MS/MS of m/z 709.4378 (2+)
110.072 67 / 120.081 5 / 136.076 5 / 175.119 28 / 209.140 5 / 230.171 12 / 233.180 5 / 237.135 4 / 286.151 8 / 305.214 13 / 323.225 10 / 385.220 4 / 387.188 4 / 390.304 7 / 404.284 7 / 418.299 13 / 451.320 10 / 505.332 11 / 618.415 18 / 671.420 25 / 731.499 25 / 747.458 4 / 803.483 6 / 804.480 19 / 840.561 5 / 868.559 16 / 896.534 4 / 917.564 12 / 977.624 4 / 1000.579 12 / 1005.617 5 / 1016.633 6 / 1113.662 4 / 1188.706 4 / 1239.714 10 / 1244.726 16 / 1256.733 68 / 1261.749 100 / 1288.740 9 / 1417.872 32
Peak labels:
- 175.12: y1 +R
- 671.42: y6
- 1000.58: y9 +SLE
- 418.30: b1 +[TMTpro]-L
- 505.33: b2 +S
- 618.42: b3 +L
- 747.46: b4 +E
- 804.48: b5 +G
- 917.56: b6 +I
- 1016.63: b7 +V
- 286.15: y2-NH3
- 385.22: y3-NH3
- 390.30: a1
- 1417.87: precursor
- 387.19: internal SLEG
- 305.21: whole tag
Likeliest peptide: [TMTpro]-LSLEGIVVQR [99%]
Mods: a TMTpro tag on the N-terminus; Monoisotopic mass: 1416.8625 Da; Precursor mass error: -1.0 ppm; Bonds covered: 8 of 9; Organism: Homo sapiens

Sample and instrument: Organism: Homo sapiens. Proteolysis was carried out with trypsin. The peptides were measured on Q Exactive HF-X. The peak lists were processed by MaxQuant, which moves fragments of known charge to their 1+ m/z.